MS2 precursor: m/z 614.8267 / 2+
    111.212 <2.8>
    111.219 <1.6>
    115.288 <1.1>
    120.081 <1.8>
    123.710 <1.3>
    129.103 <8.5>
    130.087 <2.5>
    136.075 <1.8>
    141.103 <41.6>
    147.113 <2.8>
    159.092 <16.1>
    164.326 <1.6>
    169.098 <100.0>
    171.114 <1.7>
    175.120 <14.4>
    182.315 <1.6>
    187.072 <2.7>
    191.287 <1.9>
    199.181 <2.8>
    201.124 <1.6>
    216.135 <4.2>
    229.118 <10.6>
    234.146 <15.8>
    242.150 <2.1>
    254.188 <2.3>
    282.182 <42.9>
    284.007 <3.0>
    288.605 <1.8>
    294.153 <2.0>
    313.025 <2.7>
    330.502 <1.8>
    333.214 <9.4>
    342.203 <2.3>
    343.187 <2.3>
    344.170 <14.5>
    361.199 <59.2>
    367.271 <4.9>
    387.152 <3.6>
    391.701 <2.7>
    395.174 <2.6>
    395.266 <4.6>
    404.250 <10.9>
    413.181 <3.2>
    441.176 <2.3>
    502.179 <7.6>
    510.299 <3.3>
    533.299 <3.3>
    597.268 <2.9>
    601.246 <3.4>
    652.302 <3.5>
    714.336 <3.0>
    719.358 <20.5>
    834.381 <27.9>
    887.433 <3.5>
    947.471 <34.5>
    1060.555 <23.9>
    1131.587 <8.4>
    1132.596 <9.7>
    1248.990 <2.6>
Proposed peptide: PAILDGEEAVSK (prob. 99%)
Calculated mass: 1227.6347 Da
Matched intensity: 70%
From protein: Abasic site processing protein HMCES (HMCES, Q96FZ2)
Taxon: Homo sapiens
Precursor neutral mass: 1227.639 Da
Order not fixed by the main ion series: G6-E7
Assigned peaks:
    111.212 <2.8> unassigned
    111.219 <1.6> unassigned
    115.288 <1.1> unassigned
    120.081 <1.8> unassigned
    123.710 <1.3> unassigned
    129.103 <8.5> y1-H2O
    130.087 <2.5> y1-NH3
    136.075 <1.8> unassigned
    141.103 <41.6> a2
    147.113 <2.8> y1
    159.092 <16.1> unassigned
    164.326 <1.6> unassigned
    169.098 <100.0> b2
    171.114 <1.7> int. AV
    175.120 <14.4> unassigned
    182.315 <1.6> unassigned
    187.072 <2.7> int. GE
    191.287 <1.9> unassigned
    199.181 <2.8> unassigned
    201.124 <1.6> int. LD-CO
    216.135 <4.2> y2-H2O
    229.118 <10.6> int. LD
    234.146 <15.8> y2
    242.150 <2.1> unassigned
    254.188 <2.3> a3
    282.182 <42.9> b3
    284.007 <3.0> unassigned
    288.605 <1.8> unassigned
    294.153 <2.0> unassigned
    313.025 <2.7> unassigned
    330.502 <1.8> unassigned
    333.214 <9.4> y3
    342.203 <2.3> int. ILD
    343.187 <2.3> unassigned
    344.170 <14.5> unassigned
    361.199 <59.2> unassigned
    367.271 <4.9> a4
    387.152 <3.6> int. GEEA
    391.701 <2.7> unassigned
    395.174 <2.6> unassigned
    395.266 <4.6> b4
    404.250 <10.9> y4
    413.181 <3.2> unassigned
    441.176 <2.3> unassigned
    502.179 <7.6> unassigned
    510.299 <3.3> b5
    533.299 <3.3> y5
    597.268 <2.9> unassigned
    601.246 <3.4> unassigned
    652.302 <3.5> unassigned
    714.336 <3.0> unassigned
    719.358 <20.5> y7
    834.381 <27.9> y8
    887.433 <3.5> unassigned
    947.471 <34.5> y9
    1060.555 <23.9> y10
    1131.587 <8.4> y11
    1132.596 <9.7> y11 M+1
    1248.990 <2.6> unassigned

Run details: The specimen is from Homo sapiens. The method of fragmentation was HCD.